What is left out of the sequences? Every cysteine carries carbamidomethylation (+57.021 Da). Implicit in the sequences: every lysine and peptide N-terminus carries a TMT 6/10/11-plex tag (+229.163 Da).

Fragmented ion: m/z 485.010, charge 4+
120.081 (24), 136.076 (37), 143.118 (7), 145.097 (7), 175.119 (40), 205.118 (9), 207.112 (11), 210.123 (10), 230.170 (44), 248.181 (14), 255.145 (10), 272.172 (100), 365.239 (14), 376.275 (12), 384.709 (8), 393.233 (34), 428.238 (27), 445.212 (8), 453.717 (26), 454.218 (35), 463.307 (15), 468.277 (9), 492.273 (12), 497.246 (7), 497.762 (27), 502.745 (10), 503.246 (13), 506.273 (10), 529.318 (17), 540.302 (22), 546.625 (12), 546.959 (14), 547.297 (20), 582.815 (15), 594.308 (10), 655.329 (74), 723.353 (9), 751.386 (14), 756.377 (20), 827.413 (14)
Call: YFDTAVSRPGRGEPR
Conf.: 99%
Elemental formula: C82[13C]4H134N25[15N]O25
Intensity explained: 68%
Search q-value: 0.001
Taxon: Homo sapiens
Residues the ladder does not order: S7-R8, P9-E13
Explained peaks: F immonium at 120.08, Y immonium at 136.08, y1 at 175.12, intact tag at 230.17, y2-NH3 at 255.15, y2 at 272.17, a1 at 365.24, y7²⁺ at 384.71, b1 at 393.23, y12³⁺ at 428.24, internal PGRGE at 497.25, y9-NH3²⁺ at 497.76, y9²⁺ at 506.27, b2 at 540.30, y10-NH3²⁺ at 547.30, y11-NH3²⁺ at 582.82, b3 at 655.33, y7-NH3 at 751.39, b4 at 756.38, b5 at 827.41

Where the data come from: Source organism: Homo sapiens. Recorded for this sample: material: lung tissue; clinical group: never-smoker lung adenocarcinoma without EGFR or ALK alteration; extract: tryptic peptides, high-pH reversed-phase fraction, global proteome; fraction: 22. Proteins were cut into peptides with trypsin. Instrument: Q Exactive; fragmentation: HCD.